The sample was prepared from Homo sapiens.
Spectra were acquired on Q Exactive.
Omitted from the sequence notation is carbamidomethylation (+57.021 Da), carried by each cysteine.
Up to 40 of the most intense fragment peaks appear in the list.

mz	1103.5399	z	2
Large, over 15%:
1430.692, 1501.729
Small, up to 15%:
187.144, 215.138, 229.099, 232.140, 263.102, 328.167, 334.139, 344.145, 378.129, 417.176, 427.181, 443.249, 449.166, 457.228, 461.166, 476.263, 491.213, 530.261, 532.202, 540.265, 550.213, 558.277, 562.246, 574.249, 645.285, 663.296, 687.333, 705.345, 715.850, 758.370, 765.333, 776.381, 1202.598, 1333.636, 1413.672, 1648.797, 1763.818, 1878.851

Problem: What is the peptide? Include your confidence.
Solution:
1. TLLDDFAPMVPQLCEMLGR (prob. 99%)

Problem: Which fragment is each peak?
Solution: y(2) +GR (232.140), y(4) +ML (476.263), y(6) +CE (765.333), y(10) (1202.598), y(11) +M (1333.636), y(12) +P (1430.692), y(12)^2 (715.850), y(13) +A (1501.729), y(14) +F (1648.797), y(15) +D (1763.818), y(16) +D (1878.851), b(2) +TL (215.138), b(4) +LD (443.249), b(5) +D (558.277), b(6) +F (705.345), b(7) +A (776.381), y(12)-NH3 (1413.672), b(5)-H2O (540.265), b(6)-H2O (687.333), b(7)-H2O (758.370), a(2) (187.144), internal-PM (229.099), internal-DF (263.102), internal-PMV (328.167), internal-DFA (334.139), internal-LDD (344.145), internal-DDF (378.129), internal-DDFA (449.166), internal-LLDD (457.228), internal-LDDF (491.213)

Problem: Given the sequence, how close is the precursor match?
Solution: The m/z should be 1103.5389 in theory, so the error is +0.9 ppm.

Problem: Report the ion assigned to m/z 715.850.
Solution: m/z: 715.850 | Ion: y(12)^2 | Description: the last 12 residues (PMVPQLCEMLGR), charge 2+

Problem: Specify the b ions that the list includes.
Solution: b2, b4, b5, b6 and b7.

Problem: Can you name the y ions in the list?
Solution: y2, y4, y6, y10, y11, y12, y13, y14, y15 and y16.